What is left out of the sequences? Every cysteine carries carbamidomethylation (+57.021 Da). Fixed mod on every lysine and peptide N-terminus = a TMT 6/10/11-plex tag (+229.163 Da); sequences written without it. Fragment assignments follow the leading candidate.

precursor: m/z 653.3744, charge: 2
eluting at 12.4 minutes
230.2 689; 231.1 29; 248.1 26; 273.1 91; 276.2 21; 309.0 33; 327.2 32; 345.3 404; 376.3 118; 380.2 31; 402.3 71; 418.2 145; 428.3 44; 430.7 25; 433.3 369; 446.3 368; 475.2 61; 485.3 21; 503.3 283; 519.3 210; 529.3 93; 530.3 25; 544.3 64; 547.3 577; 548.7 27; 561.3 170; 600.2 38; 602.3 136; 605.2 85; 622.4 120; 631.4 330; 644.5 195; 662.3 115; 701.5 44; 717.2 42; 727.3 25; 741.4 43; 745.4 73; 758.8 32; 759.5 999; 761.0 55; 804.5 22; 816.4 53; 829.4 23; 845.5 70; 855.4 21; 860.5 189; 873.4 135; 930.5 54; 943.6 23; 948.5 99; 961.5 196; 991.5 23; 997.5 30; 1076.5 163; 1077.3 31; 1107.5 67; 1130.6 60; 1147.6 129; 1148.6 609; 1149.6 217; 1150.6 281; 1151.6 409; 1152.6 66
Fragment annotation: {"y1 +K": 376.3, "y2 +G": 433.3, "y3 +Q": 561.3, "y4 +T": 662.3, "y5 +P": 759.5, "y5++": 380.2, "y6 +T": 860.5, "y6++": 430.7, "y7 +T": 961.5, "b1 +D": 345.3, "b2 +T": 446.3, "b3 +T": 547.3, "b5 +PT": 745.4, "b6 +Q": 873.4, "b7 +G": 930.5, "y3-NH3": 544.3, "y5-H2O": 741.4, "y7-H2O": 943.6, "b2-H2O": 428.3, "b3-H2O": 529.3, "b5-H2O": 727.3, "b6-H2O": 855.4, "a2": 418.2, "a3": 519.3, "a6": 845.5, "b3-H2O M+1": 530.3}
Peptide: DTTPTQGK
Est. probability: 99%
Next best: none
Mods: only the fixed ones
Chemical formula: C50[13C]8H98N12[15N]2O19
Mass error: +0.1 ppm
From protein: Sucrase-isomaltase, intestinal (Mgam2-ps, A0A571BDS5)
Residues: 243-250
Order not shown by the fragments: none

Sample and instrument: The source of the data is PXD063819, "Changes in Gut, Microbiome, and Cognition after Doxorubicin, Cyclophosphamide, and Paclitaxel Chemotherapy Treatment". The sample was sourced from Mus musculus. Proteolysis: trypsin. Note that the instrument was Orbitrap Eclipse. Fragment m/z values are accurate only to about 0.5.